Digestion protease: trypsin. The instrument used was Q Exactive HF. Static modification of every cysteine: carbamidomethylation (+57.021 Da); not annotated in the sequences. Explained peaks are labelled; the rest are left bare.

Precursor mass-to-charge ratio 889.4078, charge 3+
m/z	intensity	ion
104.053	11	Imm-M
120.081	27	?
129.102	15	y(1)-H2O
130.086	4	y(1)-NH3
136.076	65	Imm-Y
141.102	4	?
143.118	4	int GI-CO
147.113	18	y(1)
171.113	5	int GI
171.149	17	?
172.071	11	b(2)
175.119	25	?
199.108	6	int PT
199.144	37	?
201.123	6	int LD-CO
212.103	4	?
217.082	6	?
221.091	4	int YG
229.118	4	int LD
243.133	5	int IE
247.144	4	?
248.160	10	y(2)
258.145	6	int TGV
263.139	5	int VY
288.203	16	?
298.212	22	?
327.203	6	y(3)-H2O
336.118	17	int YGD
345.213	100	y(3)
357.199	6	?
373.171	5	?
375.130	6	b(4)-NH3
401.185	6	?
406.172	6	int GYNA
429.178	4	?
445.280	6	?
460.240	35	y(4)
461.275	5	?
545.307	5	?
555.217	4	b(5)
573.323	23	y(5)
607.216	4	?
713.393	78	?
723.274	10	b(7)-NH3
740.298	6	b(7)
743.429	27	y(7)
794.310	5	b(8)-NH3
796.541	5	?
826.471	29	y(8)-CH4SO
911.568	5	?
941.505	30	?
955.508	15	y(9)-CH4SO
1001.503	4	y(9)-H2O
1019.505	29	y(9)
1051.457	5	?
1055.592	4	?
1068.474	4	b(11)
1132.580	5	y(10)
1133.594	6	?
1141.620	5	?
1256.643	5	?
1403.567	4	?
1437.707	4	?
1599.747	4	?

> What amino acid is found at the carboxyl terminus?
K (lysine).

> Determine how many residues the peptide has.
The peptide has 25 residues.

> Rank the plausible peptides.
GNYGYNAATGVYGDMIEM[Oxidation]GILDPTK
Assignment confidence: 0.99

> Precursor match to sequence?
-0.9 ppm, based on a calculated m/z of 889.4086.

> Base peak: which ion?
m/z 345.213: y(3), the last 3 residues (PTK), charge 1+.

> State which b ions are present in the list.
b2, b5, b7 and b11.

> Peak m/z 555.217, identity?
The signal at m/z 555.217 is annotated b(5): the first 5 residues (GNYGY), charge 1+.